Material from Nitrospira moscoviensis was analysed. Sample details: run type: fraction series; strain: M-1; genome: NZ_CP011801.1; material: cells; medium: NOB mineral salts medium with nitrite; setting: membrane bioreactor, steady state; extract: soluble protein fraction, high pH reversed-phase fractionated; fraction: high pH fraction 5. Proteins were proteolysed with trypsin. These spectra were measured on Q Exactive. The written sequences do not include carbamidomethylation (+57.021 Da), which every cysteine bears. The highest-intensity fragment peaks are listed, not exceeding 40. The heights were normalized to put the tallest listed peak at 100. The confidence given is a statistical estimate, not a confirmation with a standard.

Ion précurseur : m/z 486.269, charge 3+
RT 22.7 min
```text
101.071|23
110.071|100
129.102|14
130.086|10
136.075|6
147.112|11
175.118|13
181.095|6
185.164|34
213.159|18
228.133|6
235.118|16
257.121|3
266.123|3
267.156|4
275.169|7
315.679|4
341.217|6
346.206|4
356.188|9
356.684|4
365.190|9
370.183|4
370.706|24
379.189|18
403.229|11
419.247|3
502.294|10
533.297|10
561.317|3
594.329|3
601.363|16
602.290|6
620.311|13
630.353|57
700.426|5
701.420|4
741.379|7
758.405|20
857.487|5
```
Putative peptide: HPTLGNHVVVGAGAK
Certainty: 99%
Not ruled out: none
Elemental formula: C64H105N21O18
Monoisotopic mass: 1455.7946 Da
Intensity explained: 48%
Cleavages seen: 10 of 14
Protein match: Serine acetyltransferase (cysE, A0A0K2GG70)
Measured neutral mass: 1455.785 Da
Fragment ions:
| m/z | ion |
|---|---|
| 147.112 | y1 |
| 275.169 | y3 |
| 346.206 | y4 |
| 403.229 | y5 |
| 502.294 | y6 |
| 601.363 | y7 |
| 700.426 | y8 |
| 419.247 | y9^2 |
| 561.317 | y12^2 |
| 235.118 | b2 |
| 620.311 | b6 |
| 379.189 | b7^2 |
| 129.102 | y1-18 |
| 130.086 | y1-17 |
| 370.183 | b7-18^2 |
| 228.133 | int VGA |
| 257.121 | int GAGA |
| 110.071 | imm(H) |